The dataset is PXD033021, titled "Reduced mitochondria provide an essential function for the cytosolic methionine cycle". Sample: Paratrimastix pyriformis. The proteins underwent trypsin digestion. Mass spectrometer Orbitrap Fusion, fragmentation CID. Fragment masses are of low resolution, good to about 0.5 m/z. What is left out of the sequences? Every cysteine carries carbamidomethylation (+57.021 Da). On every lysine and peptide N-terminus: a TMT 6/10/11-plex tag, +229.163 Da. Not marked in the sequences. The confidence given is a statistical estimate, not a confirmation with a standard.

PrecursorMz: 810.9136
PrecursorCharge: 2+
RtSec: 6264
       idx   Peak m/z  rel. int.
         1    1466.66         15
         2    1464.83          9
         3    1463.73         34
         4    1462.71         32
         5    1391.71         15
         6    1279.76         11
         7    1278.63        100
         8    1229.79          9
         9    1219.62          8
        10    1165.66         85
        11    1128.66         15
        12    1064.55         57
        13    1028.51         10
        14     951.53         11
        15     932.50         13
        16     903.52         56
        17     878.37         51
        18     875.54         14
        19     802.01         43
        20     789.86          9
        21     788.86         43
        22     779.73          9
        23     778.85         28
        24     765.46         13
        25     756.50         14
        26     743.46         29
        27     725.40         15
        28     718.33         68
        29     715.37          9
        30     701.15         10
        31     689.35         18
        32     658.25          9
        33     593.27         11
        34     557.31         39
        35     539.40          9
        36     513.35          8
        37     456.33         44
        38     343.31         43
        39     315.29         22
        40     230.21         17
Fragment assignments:
- y7, 718.33
- y8 +C, 878.37
- y9 +W, 1064.55
- y10 +T, 1165.66
- y11 +L, 1278.63
- b1 +I, 343.31
- b2 +L, 456.33
- b3 +T, 557.31
- b4 +W, 743.46
- b5 +C, 903.52
- b8 +PGA, 1128.66
- b9 +T, 1229.79
- b3-H2O, 539.40
- b4-H2O, 725.40
- a1, 315.29
- a5, 875.54
- p-H2O++, 802.01
- y11 M+1, 1279.76
Peptide candidates: {"ILTWCPGATGCR": "99%"}
Modified residues: only the fixed ones; Elemental formula: C67[13C]4H114N19[15N]O19S2; Monoisotopic mass: 1619.8115 Da; Bond coverage: 7 of 11; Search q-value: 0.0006; Precursor neutral mass: 1619.813 Da